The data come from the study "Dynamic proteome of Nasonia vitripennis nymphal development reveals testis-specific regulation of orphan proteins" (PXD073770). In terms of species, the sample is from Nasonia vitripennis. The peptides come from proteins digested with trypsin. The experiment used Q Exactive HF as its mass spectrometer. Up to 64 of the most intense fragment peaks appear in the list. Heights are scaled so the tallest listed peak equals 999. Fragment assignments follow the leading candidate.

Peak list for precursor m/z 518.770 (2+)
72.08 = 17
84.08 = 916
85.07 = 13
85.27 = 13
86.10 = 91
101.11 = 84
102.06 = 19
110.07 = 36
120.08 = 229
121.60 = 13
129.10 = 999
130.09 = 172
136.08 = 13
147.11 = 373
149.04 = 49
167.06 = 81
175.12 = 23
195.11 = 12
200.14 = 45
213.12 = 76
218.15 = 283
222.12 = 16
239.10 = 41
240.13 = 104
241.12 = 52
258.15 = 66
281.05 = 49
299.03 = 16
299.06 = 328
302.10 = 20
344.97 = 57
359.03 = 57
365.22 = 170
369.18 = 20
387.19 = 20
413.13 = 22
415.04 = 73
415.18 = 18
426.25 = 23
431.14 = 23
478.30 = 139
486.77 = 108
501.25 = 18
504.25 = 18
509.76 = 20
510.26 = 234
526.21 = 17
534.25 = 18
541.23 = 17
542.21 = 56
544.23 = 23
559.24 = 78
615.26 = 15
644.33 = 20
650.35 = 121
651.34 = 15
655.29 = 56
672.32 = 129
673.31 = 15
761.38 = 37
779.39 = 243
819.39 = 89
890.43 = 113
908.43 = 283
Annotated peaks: 84.08 [immonium K-NH3]; 86.10 [immonium L/I]; 101.11 [a1]; 102.06 [immonium E]; 120.08 [immonium F]; 129.10 [y1-H2O]; 130.09 [y1-NH3]; 147.11 [y1]; 200.14 [y2-H2O]; 218.15 [y2]; 240.13 [b2-H2O]; 241.12 [b2-NH3]; 258.15 [b2]; 302.10 [internal EGD]; 365.22 [y3]; 369.18 [b3-H2O]; 387.19 [b3]; 415.18 [internal EGDI]; 431.14 [internal EEGD]; 478.30 [y4]; 509.76 [precursor-H2O^2+]; 510.26 [precursor-NH3^2+]; 541.23 [b5-H2O]; 542.21 [b5-NH3]; 559.24 [b5]; 650.35 [y6]; 655.29 [b6-NH3]; 672.32 [b6]; 761.38 [y7-H2O]; 779.39 [y7]; 819.39 [b7]; 890.43 [b8]; 908.43 [y8]
Proposed sequence: KEEGDIFAK
Match confidence: 0.99
Modifications: none; Formula: C46H73N11O16; From protein: Large ribosomal subunit protein eL6 (A0A7M7QWL5); Protein positions: 209-217; Protein's organism: Nasonia vitripennis; Precursor neutral mass: 1035.525 Da